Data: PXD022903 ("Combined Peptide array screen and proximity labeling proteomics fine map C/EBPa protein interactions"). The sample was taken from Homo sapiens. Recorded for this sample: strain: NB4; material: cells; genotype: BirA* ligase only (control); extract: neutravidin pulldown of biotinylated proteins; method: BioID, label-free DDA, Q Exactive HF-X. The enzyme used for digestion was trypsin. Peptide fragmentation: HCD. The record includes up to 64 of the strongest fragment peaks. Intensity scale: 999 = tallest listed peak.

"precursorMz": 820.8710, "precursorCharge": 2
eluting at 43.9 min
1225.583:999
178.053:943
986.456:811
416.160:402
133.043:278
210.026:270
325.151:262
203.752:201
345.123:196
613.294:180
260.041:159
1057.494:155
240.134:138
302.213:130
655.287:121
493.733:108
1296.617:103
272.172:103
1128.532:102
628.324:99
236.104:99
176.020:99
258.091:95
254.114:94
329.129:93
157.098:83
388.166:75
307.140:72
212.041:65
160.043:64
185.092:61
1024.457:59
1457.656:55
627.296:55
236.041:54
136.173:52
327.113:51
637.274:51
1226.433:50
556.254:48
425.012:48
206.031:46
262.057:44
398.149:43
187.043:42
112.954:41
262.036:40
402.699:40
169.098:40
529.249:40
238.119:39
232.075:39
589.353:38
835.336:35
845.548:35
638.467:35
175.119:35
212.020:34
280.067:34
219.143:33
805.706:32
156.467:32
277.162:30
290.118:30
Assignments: 175.12 = y1, 272.17 = y2, 628.32 = y5, 986.46 = y8, 493.73 = y8^2+, 1057.49 = y9, 529.25 = y9^2+, 1128.53 = y10, 1225.58 = y11, 613.29 = y11^2+, 1296.62 = y12, 185.09 = b2, 345.12 = b3, 416.16 = b4, 655.29 = b7, 556.25 = y10-NH3^2+, 327.11 = b3-H2O, 398.15 = b4-H2O, 637.27 = b7-H2O, 157.10 = a2, 388.17 = a4, 627.30 = a7, 169.10 = internal AP, 232.08 = internal C[Carbamidomethyl]A, 240.13 = internal APA, 258.09 = internal PC[Carbamidomethyl], 329.13 = internal PC[Carbamidomethyl]A, 133.04 = C(cam) immonium
Assignment: SPC[Carbamidomethyl]APAAPC[Carbamidomethyl]TPC[Carbamidomethyl]VPR
Certainty: high
PTMs: carbamidomethylation on C3, carbamidomethylation on C9 and carbamidomethylation on C12
Elemental formula: C67H109N21O21S3
Calculated monoisotopic mass: 1639.7269 Da
Error: +0.3 ppm
Intensity explained: 57%
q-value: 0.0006
Specificity: one end was not made by the enzyme